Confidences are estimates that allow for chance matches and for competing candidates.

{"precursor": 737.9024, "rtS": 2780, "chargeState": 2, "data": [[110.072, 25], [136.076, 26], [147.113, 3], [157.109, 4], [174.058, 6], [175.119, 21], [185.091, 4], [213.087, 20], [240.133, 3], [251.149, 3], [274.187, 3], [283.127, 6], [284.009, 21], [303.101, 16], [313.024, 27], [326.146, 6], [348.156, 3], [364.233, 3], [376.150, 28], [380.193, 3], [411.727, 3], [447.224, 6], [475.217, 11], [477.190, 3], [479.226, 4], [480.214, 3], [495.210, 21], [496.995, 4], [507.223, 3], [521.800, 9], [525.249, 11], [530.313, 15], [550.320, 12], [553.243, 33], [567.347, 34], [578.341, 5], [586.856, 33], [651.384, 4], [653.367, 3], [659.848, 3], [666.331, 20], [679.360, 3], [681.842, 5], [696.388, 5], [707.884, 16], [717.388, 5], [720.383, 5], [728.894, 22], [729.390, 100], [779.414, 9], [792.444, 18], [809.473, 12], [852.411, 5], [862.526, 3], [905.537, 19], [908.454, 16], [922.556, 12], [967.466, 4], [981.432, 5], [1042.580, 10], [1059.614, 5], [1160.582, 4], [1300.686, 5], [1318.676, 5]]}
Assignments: 175.12 -> y1 +R; 274.19 -> y2 +V; 567.35 -> y4 +HR; 696.39 -> y5 +E; 809.47 -> y6 +L; 922.56 -> y7 +I; 1059.61 -> y8 +H; 530.31 -> y8^2; 586.86 -> y9^2 +L; 174.06 -> b1 +[Acetyl]-M; 303.10 -> b2 +E; 553.24 -> b4 +LH; 666.33 -> b5 +I; 779.41 -> b6 +L; 908.45 -> b7 +E; 1300.69 -> b10 +HRV; 157.11 -> y1-H2O; 550.32 -> y4-NH3; 679.36 -> y5-NH3; 792.44 -> y6-NH3; 905.54 -> y7-NH3; 1042.58 -> y8-NH3; 521.80 -> y8-NH3^2; 578.34 -> y9-NH3^2; 525.25 -> a4; 728.89 -> precursor-H2O^2; 729.39 -> precursor-NH3^2; 251.15 -> int. LH; 364.23 -> int. LHI; 380.19 -> int. ELH; 110.07 -> imm. H
Match: [Acetyl]-MELHILEHRVR
Estimated probability: 99%
Molecular formula: C64H107N21O17S; Calculated mass: 1473.7875 Da; Error: +1.9 ppm; Share of listed intensity explained: 64%; Source protein: Cytosolic arginine sensor for mTORC1 subunit 1 (CASTOR1, Q8WTX7); Location: 1-11; Organism: Homo sapiens

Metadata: organism=Homo sapiens. Cleaved with trypsin. How were the ions fragmented? By HCD.